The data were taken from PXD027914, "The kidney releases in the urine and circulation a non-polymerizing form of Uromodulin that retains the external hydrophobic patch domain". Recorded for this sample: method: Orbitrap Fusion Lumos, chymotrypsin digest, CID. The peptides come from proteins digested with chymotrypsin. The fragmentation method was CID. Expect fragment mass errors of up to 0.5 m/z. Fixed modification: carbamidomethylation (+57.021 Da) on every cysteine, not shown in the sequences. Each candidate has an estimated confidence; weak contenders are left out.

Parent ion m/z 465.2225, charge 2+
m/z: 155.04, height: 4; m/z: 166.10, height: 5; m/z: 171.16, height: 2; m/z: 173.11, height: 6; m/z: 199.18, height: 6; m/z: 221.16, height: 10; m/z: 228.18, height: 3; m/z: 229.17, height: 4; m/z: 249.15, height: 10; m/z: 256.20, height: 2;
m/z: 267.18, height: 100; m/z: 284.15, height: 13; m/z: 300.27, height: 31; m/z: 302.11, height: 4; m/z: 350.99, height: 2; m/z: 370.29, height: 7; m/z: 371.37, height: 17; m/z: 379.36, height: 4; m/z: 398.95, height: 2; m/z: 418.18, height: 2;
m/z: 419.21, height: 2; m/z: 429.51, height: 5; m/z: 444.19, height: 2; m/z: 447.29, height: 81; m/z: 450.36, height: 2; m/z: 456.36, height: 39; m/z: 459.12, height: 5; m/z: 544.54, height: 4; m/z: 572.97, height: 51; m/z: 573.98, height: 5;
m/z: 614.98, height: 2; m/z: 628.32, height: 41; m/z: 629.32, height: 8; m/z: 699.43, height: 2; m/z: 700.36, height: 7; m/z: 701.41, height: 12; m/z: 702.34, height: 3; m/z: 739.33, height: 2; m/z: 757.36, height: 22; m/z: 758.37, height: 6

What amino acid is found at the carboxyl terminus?
Phenylalanine, written F.

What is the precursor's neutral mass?
928.430 Da, the result of (m/z minus 1.00728) times 2.

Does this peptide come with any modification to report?
None.

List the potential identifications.
ATEPLHDF - 99%

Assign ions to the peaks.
{"b2-H2O": 155.04, "y1": 166.10, "b2": 173.11, "b3-H2O": 284.15, "b3": 302.11, "y6 2+": 379.36, "y3": 418.18, "precursor-H2O 2+": 456.36, "y5": 628.32, "y5 M+1": 629.32, "y6-H2O": 739.33, "y6": 757.36, "y6 M+1": 758.37}

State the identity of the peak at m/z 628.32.
That peak, m/z 628.32, is y5: the last 5 residues (PLHDF), charge 1+.

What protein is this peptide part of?
Arylsulfatase F (ARSF, P54793), residues 522 to 529.

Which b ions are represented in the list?
b2 and b3.